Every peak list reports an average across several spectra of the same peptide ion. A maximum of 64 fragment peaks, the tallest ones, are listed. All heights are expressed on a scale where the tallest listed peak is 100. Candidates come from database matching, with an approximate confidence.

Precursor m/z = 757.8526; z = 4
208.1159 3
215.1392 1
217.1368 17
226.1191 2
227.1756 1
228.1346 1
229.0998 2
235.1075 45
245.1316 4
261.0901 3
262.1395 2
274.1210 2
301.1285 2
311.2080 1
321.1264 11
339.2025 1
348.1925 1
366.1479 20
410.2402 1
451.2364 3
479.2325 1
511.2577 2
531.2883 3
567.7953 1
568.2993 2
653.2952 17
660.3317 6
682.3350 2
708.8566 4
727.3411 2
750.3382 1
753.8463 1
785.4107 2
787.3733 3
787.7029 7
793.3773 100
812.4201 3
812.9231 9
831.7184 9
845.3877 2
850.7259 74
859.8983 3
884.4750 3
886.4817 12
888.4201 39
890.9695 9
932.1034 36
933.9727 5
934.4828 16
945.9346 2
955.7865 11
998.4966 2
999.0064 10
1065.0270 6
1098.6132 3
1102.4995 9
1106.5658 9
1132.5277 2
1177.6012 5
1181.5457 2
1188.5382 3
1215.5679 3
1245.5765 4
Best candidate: YAMIGDPTGALTRNFDNMREDEGLADR (probable, 90%)
Matched intensity: 69%
Peak labels: internal LT 215.1392 | internal MI-CO 217.1368 | b2 235.1075 | internal MI 245.1316 | b3 366.1479 | a4 451.2364 | b4 479.2325 | y5 531.2883 | y11^2 653.2952 | y6 660.3317 | y19^3 727.3411 | y21^3 793.3773 | y22^3 831.7184 | y23^3 850.7259 | y24^3 888.4201 | y25^3 932.1034 | y26^3 955.7865 | y20-NH3^2 1132.5277

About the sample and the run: Source organism: Escherichia coli. The technique used to fragment the peptides was HCD.